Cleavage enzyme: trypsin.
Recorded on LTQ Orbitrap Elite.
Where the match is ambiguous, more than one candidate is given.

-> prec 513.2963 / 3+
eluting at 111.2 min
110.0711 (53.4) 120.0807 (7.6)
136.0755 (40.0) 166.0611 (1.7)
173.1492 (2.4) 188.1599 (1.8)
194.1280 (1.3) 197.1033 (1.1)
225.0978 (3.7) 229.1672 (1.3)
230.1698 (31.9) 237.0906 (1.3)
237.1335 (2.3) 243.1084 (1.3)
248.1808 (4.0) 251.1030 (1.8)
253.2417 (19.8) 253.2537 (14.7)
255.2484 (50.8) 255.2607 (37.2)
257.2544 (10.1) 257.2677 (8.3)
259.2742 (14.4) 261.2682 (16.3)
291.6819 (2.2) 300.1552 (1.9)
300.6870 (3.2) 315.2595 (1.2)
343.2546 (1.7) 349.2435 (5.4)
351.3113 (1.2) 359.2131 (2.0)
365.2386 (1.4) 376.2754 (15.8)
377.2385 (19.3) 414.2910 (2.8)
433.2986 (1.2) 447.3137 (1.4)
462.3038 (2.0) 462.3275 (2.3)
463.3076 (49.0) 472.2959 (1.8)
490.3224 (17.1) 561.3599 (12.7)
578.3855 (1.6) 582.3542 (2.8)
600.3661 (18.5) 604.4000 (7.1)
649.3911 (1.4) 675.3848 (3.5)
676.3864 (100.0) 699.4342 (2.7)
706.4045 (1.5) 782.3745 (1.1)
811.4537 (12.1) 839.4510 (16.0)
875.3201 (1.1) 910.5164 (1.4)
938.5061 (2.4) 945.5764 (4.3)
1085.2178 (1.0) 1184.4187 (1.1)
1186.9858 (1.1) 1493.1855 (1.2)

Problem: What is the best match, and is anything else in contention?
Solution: {"[+229.1629]-FLADYVHSK[+229.1629]": "very high"}

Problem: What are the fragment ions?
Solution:
ion	m/z
Imm-H	110.0711
Imm-F	120.0807
Imm-Y	136.0755
internal HS-CO	197.1033
internal HS	225.0978
whole tag	230.1698
internal VH	237.1335
y3-H2O^2+	291.6819
internal LAD	300.1552
y3^2+	300.6870
a1	349.2435
y1	376.2754
b1	377.2385
a2	462.3275
y2	463.3076
b2	490.3224
b3	561.3599
y3-H2O	582.3542
y3	600.3661
b4	676.3864
y4	699.4342
a5	811.4537
b5	839.4510

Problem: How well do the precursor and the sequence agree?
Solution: Error -2.3 ppm vs. calculated m/z 513.2975.